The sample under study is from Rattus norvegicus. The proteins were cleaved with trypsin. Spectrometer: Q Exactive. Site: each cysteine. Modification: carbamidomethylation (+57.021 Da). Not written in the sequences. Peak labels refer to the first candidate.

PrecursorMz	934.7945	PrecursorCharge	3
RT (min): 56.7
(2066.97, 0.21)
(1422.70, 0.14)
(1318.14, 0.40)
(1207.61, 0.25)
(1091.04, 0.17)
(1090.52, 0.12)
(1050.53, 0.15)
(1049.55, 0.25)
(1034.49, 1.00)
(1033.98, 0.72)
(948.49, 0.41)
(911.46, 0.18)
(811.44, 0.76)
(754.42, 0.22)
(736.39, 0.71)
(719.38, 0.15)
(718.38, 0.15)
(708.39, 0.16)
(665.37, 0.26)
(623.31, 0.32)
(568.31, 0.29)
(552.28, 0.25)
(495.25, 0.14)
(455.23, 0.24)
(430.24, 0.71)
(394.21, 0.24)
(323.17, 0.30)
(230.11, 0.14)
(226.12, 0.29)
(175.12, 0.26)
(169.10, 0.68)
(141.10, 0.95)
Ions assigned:
m/z 141.10: a2+
m/z 169.10: b2+
m/z 175.12: y1+
m/z 226.12: internal-PQ
m/z 230.11: internal-QT
m/z 323.17: internal-PPQ
m/z 394.21: b4+
m/z 430.24: y4+
m/z 455.23: internal-PQTQ
m/z 495.25: b5+
m/z 552.28: y12-NH3++
m/z 623.31: b6+
m/z 718.38: b7-H2O+
m/z 719.38: b7-NH3+
m/z 736.39: b7+
m/z 754.42: y8+
m/z 811.44: y9+
m/z 948.49: y10+
m/z 1033.98: y24++
m/z 1034.49: y24++ M+1
m/z 1049.55: y11+
m/z 1090.52: y25++
m/z 1207.61: y13+
m/z 1422.70: y16+
m/z 2066.97: y24+
Peptide matches:
#1 APPQTQLPSGASSGTGSASATHGGGPLPGTR 0.90
Mods: none
Molecular formula: C116H188N38O43
Theoretical neutral mass: 2801.3692 Da
Explained intensity: 86%
Bonds covered: 13 of 30
Precursor neutral mass: 2801.362 Da
Residues whose order the peaks leave open: A1-P2, P3-Q4, P8-T15, G16-A18, S19-A20, G24-L27, P28-T30